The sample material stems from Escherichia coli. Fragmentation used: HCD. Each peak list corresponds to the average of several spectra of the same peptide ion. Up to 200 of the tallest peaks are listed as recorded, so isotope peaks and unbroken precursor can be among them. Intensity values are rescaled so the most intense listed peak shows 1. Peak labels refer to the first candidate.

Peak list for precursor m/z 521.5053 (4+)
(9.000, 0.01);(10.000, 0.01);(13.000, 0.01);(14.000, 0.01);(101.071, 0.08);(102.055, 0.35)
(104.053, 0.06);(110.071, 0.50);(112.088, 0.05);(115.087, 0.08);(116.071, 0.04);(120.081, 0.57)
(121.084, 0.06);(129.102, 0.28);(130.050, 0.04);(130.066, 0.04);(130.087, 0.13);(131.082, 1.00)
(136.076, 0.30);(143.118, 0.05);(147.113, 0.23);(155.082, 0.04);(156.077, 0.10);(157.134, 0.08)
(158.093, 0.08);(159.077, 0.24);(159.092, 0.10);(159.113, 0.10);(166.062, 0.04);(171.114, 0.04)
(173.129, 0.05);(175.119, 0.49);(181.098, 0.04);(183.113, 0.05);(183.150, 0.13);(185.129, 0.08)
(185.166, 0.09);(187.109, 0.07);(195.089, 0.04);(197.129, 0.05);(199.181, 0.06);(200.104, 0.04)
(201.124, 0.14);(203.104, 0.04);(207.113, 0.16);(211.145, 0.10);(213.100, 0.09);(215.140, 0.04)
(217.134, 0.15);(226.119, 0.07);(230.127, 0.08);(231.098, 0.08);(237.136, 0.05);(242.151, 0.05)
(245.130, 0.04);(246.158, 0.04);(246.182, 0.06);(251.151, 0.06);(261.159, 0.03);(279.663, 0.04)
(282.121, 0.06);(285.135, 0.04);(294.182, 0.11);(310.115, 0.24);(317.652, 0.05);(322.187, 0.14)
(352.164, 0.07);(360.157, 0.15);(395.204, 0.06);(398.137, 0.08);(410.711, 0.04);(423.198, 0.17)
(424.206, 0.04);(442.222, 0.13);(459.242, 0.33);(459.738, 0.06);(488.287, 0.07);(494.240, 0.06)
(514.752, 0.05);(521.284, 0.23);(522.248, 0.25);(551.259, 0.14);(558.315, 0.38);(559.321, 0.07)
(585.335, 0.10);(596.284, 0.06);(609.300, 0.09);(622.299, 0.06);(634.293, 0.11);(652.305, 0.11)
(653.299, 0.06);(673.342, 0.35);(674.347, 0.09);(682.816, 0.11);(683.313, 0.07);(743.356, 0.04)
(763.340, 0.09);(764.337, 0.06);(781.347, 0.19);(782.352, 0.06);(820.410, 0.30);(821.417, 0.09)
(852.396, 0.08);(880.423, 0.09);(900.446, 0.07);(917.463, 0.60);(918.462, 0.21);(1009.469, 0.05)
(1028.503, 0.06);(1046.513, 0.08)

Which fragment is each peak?
175.119	y1 +R
322.187	y2 +F
459.242	y3 +H
230.127	y3(2+)
558.315	y4 +V
279.663	y4(2+)
673.342	y5 +D
820.410	y6 +F
410.711	y6(2+)
917.463	y7 +P
1046.513	y8 +E
159.077	b2 +SA
158.093	y1-NH3
442.222	y3-NH3
900.446	y7-NH3
1028.503	y8-H2O
514.752	y8-H2O(2+)
743.356	y12-H2O(2+)
131.082	a2
195.089	int. GH
203.104	int. TE-CO
217.134	int. PF-CO
231.098	int. TE
237.136	int. VH
242.151	int. LQ
245.130	int. PF
251.151	int. HL
285.135	int. HF
352.164	int. DVH
360.157	int. PFD
596.284	int. PFDVH
101.071	Q immonium
102.055	E immonium
110.071	H immonium
112.088	R-NH3 immonium
120.081	F immonium
121.084	F immonium+i
559.321	y4+i
674.347	y5+i
821.417	y6+i
918.462	y7+i

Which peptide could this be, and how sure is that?
SANGHLQTEVEPFDVHFR (near certain)

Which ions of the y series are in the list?
y1, y2, y3, y4, y5, y6, y7 and y8.